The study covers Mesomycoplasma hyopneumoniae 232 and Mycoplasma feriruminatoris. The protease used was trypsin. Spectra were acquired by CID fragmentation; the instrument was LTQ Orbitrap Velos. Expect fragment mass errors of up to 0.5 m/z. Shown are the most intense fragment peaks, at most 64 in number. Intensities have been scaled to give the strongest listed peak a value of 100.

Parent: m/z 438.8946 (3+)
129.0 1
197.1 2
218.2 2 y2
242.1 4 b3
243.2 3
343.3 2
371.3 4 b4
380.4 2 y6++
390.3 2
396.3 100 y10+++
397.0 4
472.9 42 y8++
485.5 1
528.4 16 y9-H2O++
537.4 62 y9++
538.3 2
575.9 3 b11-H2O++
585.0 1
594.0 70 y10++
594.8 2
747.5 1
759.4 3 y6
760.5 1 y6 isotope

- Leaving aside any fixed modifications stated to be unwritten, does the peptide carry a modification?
  No, nothing to report.

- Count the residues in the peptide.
  It has 12 residues.

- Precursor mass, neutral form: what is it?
  The expression (m/z − 1.00728) × 3 evaluates to 1313.662 Da.

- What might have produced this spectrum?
  1. GALEGKPEWEAK (0.99)